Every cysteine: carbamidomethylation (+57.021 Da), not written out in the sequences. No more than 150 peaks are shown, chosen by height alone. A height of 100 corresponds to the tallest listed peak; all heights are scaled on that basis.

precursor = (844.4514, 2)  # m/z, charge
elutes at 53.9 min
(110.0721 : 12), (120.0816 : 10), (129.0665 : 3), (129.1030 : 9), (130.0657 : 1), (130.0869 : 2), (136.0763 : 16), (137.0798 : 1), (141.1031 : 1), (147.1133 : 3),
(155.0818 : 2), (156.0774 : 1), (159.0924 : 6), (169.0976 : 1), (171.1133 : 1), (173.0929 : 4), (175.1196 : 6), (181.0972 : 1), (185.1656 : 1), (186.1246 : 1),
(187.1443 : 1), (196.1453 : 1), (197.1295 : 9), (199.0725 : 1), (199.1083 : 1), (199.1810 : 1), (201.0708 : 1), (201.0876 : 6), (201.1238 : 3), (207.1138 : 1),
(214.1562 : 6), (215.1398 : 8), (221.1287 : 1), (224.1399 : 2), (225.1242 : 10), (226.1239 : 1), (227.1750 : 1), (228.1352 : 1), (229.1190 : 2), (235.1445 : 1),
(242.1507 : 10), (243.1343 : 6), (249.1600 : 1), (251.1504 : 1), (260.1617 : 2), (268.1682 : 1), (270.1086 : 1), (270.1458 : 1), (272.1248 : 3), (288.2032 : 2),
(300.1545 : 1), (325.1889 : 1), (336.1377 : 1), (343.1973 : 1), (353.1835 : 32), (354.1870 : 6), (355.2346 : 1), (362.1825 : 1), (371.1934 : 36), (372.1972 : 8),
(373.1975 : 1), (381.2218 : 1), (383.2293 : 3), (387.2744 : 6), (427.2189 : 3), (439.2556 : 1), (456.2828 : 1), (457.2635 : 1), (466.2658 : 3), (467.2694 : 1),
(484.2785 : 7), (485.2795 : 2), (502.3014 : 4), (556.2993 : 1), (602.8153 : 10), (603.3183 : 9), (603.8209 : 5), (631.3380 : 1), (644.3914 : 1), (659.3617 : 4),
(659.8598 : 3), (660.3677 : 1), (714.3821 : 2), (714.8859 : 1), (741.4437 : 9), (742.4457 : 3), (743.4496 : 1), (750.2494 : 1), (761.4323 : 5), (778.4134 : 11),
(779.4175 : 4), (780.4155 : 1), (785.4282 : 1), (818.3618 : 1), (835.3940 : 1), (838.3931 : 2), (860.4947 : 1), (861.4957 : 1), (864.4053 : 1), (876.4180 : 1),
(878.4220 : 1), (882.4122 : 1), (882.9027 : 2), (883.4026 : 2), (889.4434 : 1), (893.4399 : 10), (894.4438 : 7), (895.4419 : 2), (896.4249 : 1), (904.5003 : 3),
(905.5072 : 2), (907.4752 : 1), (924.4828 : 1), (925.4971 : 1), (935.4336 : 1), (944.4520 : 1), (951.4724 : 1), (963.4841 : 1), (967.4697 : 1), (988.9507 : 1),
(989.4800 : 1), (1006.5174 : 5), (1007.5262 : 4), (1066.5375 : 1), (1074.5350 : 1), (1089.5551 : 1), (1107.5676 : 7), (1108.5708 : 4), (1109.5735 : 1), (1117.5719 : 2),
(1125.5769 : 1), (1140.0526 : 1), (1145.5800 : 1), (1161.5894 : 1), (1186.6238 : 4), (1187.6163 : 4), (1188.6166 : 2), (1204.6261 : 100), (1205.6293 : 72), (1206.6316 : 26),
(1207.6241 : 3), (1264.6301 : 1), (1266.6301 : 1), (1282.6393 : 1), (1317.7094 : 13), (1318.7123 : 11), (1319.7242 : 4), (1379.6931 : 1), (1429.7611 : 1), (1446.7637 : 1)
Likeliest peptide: ELQLPTLDFEDVLR
Conf.: 0.99
Lower-ranked matches: none in contention
Mods: none; Theoretical neutral mass: 1686.8829 Da; Error: +3.2 ppm; Taxon: Homo sapiens; Observed mass: 1686.888 Da
Interpreted peaks:
175.1196  y1
288.2032  y2
387.2744  y3
502.3014  y4
631.3380  y5
778.4134  y6
893.4399  y7
1006.5174  y8
1107.5676  y9
1204.6261  y10
602.8153  y10^2
1317.7094  y11
659.3617  y11^2
243.1343  b2
371.1934  b3
484.2785  b4
876.4180  y7-17
1089.5551  y9-18
1186.6238  y10-18
714.3821  y12-18^2
225.1242  b2-18
353.1835  b3-18
466.2658  b4-18
215.1398  a2
343.1973  a3
456.2828  a4
171.1133  internal-PT-28
181.0972  internal-PT-18
199.1083  internal-PT
201.1238  internal-LD-28
214.1562  internal-LQ-28
229.1190  internal-LD
242.1507  internal-LQ
355.2346  internal-LQL
427.2189  internal-PTLD
120.0816  immonium F
354.1870  b3-18 iso1
372.1972  b3 iso1
373.1975  b3 iso2
467.2694  b4-18 iso1
485.2795  b4 iso1
603.3183  y10^2 iso1
603.8209  y10^2 iso2
659.8598  y11^2 iso1
660.3677  y11^2 iso2
714.8859  y12-18^2 iso1
779.4175  y6 iso1
780.4155  y6 iso2
894.4438  y7 iso1
895.4419  y7 iso2
1007.5262  y8 iso1
1108.5708  y9 iso1
1109.5735  y9 iso2
1205.6293  y10 iso1
1206.6316  y10 iso2
1318.7123  y11 iso1
1319.7242  y11 iso2

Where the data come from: Source species: Homo sapiens. Fragmentation type: HCD.